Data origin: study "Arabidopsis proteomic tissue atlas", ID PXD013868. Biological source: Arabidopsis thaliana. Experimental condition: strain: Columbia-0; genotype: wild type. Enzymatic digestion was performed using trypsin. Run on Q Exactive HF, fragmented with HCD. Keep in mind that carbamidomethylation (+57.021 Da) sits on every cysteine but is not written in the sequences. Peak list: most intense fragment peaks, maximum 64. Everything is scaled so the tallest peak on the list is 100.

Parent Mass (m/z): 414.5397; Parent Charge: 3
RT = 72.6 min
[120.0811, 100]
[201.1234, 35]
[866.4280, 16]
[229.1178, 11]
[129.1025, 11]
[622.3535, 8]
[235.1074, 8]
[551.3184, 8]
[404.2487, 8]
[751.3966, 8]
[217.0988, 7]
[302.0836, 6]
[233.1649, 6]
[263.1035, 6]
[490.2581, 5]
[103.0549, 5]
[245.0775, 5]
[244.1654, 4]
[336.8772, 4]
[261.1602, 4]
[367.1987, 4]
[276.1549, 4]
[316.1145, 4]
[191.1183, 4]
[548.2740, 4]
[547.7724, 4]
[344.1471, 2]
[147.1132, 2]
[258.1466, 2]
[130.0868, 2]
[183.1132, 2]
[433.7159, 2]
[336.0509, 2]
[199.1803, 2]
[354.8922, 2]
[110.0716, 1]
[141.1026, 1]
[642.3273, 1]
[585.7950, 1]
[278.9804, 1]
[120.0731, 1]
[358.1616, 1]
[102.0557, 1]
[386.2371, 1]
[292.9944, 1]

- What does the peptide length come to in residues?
  It has 10 residues.

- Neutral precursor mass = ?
  Neutral mass = 3 × (m/z − 1.00728) = 1240.597 Da.

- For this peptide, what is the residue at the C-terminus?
  Residue: lysine (K).

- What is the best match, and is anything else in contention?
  {"FDLDEAFKEK": "high"}

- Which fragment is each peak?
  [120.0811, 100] imm F
[201.1234, 35] int(DL-CO)
[866.4280, 16] y7
[229.1178, 11] int(DL)
[129.1025, 11] y1-H2O
[622.3535, 8] y5
[235.1074, 8] a2
[551.3184, 8] y4
[404.2487, 8] y3
[751.3966, 8] y6
[217.0988, 7] ?
[302.0836, 6] ?
[233.1649, 6] ?
[263.1035, 6] b2
[490.2581, 5] y8^2
[103.0549, 5] ?
[245.0775, 5] int(DE)
[244.1654, 4] ?
[336.8772, 4] ?
[261.1602, 4] ?
[367.1987, 4] y6-H2O^2
[276.1549, 4] y2
[316.1145, 4] int(DEA)
[191.1183, 4] ?
[548.2740, 4] y9^2 M+1
[547.7724, 4] y9^2
[344.1471, 2] int(DLD)
[147.1132, 2] y1
[258.1466, 2] y2-H2O
[130.0868, 2] y1-NH3
[183.1132, 2] ?
[433.7159, 2] y7^2
[336.0509, 2] ?
[199.1803, 2] ?
[354.8922, 2] ?
[110.0716, 1] ?
[141.1026, 1] ?
[642.3273, 1] ?
[585.7950, 1] ?
[278.9804, 1] ?
[120.0731, 1] ?
[358.1616, 1] int(LDE)
[102.0557, 1] imm E
[386.2371, 1] y3-H2O
[292.9944, 1] ?

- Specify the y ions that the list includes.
  y1, y2, y3, y4, y5, y6, y7, y8 and y9.

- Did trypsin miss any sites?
  Missed after K8; count 1.